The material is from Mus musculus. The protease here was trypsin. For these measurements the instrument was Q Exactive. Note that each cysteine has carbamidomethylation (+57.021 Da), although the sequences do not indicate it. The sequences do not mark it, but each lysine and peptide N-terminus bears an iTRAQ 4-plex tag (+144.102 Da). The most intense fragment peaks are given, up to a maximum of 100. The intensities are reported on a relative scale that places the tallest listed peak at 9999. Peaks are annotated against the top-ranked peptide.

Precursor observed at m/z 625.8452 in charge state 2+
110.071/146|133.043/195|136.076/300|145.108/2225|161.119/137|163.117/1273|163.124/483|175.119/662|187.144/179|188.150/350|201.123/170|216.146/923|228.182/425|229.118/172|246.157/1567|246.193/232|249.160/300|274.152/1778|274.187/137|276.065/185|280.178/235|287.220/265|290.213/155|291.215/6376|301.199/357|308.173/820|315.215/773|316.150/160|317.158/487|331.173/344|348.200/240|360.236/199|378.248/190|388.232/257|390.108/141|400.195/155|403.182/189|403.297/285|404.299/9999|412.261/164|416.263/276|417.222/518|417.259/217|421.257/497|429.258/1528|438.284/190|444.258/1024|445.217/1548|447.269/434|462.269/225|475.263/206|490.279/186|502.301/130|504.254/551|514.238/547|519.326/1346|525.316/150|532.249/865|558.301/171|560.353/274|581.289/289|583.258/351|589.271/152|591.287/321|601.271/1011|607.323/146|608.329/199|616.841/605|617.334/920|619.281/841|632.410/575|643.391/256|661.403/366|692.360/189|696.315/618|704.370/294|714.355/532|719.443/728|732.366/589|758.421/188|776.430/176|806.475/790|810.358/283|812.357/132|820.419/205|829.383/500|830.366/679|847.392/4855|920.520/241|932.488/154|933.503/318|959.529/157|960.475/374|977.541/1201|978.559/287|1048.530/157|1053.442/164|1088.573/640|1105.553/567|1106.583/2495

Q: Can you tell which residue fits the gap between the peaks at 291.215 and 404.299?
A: Gap 113.084: leucine or isoleucine (L/I), residue mass 113.084.

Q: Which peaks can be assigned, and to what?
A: 145.108 (intact tag); 201.123 (internal SL); 229.118 (internal LD); 246.157 (a1); 274.152 (b1); 274.187 (y1-NH3); 291.215 (y1); 316.150 (internal SLD); 331.173 (b2); 403.182 (internal SSLD); 404.299 (y2); 417.222 (a3); 445.217 (b3); 502.301 (y3-NH3); 504.254 (a4); 514.238 (b4-H2O); 519.326 (y3); 532.249 (b4); 591.287 (a5); 601.271 (b5-H2O); 616.841 (p-H2O^2); 617.334 (p-NH3^2); 619.281 (b5); 632.410 (y4); 704.370 (a6); 714.355 (b6-H2O); 719.443 (y5); 732.366 (b6); 806.475 (y6); 829.383 (b7-H2O); 830.366 (b7-NH3); 847.392 (b7); 920.520 (y7); 959.529 (y8-H2O); 960.475 (b8); 977.541 (y8)

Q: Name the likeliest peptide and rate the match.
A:
* EGNSSLDIK: secure

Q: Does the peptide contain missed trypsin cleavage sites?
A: None present.